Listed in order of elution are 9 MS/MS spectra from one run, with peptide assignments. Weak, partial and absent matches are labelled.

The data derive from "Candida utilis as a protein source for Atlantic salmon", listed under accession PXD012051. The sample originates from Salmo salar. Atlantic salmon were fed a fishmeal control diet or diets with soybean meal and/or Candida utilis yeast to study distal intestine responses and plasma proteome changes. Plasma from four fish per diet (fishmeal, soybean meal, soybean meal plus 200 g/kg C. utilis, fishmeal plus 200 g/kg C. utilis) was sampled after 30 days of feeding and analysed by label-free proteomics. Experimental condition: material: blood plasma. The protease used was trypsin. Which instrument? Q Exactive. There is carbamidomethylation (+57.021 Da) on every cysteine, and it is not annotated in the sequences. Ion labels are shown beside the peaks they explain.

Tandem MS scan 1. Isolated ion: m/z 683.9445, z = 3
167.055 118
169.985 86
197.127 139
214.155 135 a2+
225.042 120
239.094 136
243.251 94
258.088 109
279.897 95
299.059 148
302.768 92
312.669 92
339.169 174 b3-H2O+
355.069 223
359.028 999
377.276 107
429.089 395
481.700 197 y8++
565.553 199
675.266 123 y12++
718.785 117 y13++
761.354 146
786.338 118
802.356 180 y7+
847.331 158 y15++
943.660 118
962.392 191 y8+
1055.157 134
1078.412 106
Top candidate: QLDPCSGNTDCGN[Ammonia-loss]GQCKR
Probability correct: 25%
Other candidates: QLDPCSGNTDCGNGQ[Ammonia-loss]CKR (15%)
The fragments leave the site open.
Precursor neutral mass: 2048.812 Da

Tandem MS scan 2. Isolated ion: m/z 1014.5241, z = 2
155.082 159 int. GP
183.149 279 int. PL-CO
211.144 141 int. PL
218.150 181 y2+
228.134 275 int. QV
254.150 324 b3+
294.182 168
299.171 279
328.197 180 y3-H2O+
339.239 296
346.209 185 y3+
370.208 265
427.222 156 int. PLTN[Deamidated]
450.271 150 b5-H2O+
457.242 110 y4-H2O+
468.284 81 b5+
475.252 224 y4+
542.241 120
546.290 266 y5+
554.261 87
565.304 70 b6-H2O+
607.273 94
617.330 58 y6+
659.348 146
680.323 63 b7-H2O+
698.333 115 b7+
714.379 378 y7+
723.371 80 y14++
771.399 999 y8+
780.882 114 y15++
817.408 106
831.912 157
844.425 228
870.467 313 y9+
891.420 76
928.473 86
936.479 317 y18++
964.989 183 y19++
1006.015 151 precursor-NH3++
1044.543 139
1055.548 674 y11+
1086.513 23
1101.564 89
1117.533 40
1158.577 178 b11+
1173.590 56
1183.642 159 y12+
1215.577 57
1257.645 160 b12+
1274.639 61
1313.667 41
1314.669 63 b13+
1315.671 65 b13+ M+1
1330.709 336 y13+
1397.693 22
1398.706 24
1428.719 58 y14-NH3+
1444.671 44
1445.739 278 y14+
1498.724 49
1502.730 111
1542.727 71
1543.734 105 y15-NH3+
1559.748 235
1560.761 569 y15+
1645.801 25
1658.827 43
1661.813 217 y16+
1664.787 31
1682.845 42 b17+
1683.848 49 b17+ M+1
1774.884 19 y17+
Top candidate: VGPLTN[Deamidated]DFKGQVGPAAEQAK
Probability correct: 99%
PTMs: deamidation on N6; Elemental formula: C89H142N24O30; Explained intensity: 72%; Precursor neutral mass: 2027.034 Da

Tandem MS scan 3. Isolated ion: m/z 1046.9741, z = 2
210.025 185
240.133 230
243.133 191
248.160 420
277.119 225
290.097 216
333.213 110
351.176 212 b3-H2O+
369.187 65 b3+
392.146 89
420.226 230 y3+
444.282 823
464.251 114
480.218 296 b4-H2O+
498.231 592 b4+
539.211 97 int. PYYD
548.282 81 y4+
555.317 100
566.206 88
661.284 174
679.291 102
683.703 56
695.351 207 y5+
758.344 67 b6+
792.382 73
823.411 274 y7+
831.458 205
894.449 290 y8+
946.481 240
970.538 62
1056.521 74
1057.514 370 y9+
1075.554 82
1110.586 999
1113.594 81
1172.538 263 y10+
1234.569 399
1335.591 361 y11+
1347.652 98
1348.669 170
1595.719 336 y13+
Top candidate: SH[Oxidation]KEPYYDYAGAFQCLK
Probability correct: 65%
Precursor neutral mass: 2091.934 Da

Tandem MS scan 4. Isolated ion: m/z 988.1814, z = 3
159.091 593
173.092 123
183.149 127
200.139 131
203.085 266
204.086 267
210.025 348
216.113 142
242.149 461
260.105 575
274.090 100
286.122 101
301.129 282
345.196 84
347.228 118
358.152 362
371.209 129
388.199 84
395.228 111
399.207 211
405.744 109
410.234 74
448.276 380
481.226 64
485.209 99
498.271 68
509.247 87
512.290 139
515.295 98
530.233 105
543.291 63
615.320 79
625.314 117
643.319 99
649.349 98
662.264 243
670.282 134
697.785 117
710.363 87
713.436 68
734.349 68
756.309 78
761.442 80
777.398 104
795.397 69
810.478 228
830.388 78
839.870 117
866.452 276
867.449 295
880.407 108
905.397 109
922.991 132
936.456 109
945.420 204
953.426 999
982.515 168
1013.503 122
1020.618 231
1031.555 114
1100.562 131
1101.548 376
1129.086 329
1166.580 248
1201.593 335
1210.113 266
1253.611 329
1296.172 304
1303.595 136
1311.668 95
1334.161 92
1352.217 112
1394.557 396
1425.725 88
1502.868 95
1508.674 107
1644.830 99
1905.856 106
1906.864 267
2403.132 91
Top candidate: no confident match
Precursor neutral mass: 2961.522 Da

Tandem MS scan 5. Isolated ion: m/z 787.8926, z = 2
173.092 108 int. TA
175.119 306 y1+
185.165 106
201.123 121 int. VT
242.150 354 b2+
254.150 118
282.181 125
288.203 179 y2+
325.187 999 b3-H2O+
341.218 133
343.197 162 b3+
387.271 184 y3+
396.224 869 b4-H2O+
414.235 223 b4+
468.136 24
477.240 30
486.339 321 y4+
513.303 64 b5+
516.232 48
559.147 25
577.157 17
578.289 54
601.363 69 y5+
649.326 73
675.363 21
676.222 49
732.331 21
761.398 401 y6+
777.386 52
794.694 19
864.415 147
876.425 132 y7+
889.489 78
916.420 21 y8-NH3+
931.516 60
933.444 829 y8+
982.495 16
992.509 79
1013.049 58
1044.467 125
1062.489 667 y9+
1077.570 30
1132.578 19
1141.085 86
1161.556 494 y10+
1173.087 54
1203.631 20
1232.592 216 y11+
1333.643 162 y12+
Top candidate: [Carbamyl]-VVTAVEGDCDVVLR
Probability correct: 85%
PTMs: carbamylation on the N-terminus; Elemental formula: C65H111N19O24S; Explained intensity: 80%; Precursor neutral mass: 1573.771 Da

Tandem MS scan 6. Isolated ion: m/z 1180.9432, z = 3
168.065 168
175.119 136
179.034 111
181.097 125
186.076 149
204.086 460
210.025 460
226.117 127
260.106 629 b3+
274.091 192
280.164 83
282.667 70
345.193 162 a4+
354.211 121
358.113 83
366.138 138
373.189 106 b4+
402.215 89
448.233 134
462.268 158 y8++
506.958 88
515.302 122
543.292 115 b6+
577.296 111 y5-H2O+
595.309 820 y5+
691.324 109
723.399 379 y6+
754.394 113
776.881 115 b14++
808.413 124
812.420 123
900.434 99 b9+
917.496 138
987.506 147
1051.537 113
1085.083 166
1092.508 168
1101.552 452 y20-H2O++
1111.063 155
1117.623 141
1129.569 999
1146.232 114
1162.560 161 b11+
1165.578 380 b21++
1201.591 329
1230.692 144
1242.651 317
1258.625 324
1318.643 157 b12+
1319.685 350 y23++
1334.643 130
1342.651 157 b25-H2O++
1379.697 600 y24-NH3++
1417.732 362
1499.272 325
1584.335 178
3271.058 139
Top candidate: MAGLGLYGHYVRPHVGTYLDEAITSIKGYLDK selected as M+3
Probability correct: 90%
PTMs: none; Elemental formula: C162H249N41O46S; Explained intensity: 39%; Precursor neutral mass: 3539.808 Da (M+3 peak)

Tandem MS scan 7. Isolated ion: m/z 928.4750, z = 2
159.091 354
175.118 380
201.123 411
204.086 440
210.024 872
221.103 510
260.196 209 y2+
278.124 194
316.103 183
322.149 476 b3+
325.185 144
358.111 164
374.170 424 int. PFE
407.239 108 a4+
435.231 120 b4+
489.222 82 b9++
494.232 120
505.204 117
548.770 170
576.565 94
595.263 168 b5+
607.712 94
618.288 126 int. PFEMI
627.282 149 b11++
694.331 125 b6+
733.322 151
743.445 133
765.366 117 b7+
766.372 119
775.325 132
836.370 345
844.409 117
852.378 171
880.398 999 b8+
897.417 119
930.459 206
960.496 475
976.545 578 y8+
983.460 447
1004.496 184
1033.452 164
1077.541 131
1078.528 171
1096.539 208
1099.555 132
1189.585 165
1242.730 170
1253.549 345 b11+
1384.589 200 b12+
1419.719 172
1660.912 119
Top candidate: [Delta:H(2)C(2)]-THGICVADPFEMIVLK
Probability correct: 65%
Precursor neutral mass: 1854.935 Da

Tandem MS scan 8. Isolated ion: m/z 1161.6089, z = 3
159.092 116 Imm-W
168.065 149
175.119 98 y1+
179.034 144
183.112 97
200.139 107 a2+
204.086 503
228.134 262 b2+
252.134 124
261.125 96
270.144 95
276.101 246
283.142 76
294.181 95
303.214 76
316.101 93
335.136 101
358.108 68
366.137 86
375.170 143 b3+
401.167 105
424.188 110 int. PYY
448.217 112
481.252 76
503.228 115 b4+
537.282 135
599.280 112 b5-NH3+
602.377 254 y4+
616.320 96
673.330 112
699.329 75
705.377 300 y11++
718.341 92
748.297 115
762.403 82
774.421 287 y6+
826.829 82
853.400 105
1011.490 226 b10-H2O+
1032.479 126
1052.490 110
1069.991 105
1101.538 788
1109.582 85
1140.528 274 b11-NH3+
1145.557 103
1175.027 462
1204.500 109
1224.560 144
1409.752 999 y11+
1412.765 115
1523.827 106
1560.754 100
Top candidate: NLM[Oxidation]QIDAGLGQVVATDTSQIPYYLVGDKWIR selected as M+2
Probability correct: 85%
PTMs: oxidation on M3; Elemental formula: C156H246N40O48S; Explained intensity: 38%; Precursor neutral mass: 3481.805 Da (M+2 peak)

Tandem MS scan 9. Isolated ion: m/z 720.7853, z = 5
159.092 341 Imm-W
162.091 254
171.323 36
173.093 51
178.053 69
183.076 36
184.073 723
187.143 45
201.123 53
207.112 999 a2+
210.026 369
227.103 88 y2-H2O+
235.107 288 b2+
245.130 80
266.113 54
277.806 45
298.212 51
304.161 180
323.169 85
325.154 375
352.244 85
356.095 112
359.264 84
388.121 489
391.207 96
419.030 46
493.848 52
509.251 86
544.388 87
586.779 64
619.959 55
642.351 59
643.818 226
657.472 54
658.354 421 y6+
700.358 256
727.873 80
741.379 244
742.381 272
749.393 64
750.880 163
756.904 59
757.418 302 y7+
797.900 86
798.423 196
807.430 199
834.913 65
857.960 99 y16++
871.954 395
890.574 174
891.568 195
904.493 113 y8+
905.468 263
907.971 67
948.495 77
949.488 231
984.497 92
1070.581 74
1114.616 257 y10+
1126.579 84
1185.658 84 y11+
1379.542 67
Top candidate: SFSSFSALRPFLMILWSDQAKAPLFVGRVTEP selected as M+2
Probability correct: 60%
Precursor neutral mass: 3598.890 Da (M+2 peak)